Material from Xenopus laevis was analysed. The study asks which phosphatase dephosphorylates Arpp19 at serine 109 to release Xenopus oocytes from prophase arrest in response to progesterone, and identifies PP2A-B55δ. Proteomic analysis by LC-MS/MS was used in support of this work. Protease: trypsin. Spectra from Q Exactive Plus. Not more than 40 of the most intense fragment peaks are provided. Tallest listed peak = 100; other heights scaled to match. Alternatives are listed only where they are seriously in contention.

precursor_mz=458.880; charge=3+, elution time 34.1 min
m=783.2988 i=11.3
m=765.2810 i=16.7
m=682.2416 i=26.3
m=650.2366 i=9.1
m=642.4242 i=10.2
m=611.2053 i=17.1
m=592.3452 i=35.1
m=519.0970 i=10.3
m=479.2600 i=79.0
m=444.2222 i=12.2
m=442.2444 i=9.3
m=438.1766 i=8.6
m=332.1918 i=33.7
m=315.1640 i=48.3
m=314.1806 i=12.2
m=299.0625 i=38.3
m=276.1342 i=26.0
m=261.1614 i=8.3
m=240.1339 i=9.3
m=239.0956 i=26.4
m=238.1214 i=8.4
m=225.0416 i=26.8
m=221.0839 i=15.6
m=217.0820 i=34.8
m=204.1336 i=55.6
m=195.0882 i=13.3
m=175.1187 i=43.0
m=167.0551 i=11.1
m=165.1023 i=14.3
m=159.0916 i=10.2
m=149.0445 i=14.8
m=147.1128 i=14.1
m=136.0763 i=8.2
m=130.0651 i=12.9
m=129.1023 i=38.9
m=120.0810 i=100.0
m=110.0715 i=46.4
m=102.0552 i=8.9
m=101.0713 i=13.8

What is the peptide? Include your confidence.
DEGHGDATLFQGK 0.99

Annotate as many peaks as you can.
imm Q (101.0713), imm E (102.0552), imm H (110.0715), imm F (120.0810), y1-H2O+ (129.1023), y1+ (147.1128), internal-GH (195.0882), y2+ (204.1336), a2+ (217.0820), y4++ (240.1339), internal-LF (261.1614), internal-FQ (276.1342), y3-H2O+ (314.1806), y3-NH3+ (315.1640), y3+ (332.1918), y4+ (479.2600), y5+ (592.3452), b6+ (611.2053), b7+ (682.2416), b8-H2O+ (765.2810)

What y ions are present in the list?
y1, y2, y3, y4 and y5.